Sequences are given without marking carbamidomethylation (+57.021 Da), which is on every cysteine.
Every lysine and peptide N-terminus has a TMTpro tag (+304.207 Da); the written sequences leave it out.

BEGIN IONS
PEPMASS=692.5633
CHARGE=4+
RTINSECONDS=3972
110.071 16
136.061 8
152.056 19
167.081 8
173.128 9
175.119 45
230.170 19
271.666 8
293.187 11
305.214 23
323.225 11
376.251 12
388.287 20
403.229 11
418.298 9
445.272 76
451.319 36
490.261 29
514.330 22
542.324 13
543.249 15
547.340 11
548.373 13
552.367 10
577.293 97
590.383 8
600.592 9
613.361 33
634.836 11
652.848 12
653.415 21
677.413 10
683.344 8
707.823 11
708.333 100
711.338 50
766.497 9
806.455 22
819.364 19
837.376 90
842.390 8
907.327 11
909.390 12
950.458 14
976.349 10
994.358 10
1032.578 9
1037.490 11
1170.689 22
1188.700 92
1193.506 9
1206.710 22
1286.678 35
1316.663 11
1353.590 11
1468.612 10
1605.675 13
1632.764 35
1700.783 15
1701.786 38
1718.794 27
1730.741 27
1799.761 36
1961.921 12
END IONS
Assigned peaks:
y6	708.33
y5	577.29
y7	837.38
b2-H3PO4	445.27
b4	711.34
y1	175.12
y17	1799.76
b15-H3PO4	1632.76
b4-H3PO4	613.36
y4	490.26
b15	1730.74
cleaved tag	305.21
y7-H2O	819.36
immonium H	110.07
b2	543.25
y8	950.46
b3-H3PO4	542.32
y15	1605.68
b1	376.25
b18-H3PO4	1961.92
b16++	909.39
b11++	707.82
b11-H3PO4	1316.66
y13	1353.59
y3	403.23
y9	1037.49
y14	1468.61
y17+++	600.59
a4	683.34
Best candidate: AS[+79.9663]PALGSGHHDGSGDSLEMSSLDR
Match probability: 0.99
Calculated monoisotopic mass: 2766.2241 Da
Error: +0.0 ppm
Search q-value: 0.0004
Order not shown by the fragments: P3-A4, L5-S7, G8-H9, G12-D15, L22-D23

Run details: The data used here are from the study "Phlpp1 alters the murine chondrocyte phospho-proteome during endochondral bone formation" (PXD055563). In terms of species, the sample is from Mus musculus. The sample: material: chondrocytes; extract: phosphopeptide enriched (Fe-NTA); fraction: 07. The protease here was trypsin. Acquired on Orbitrap Fusion Lumos.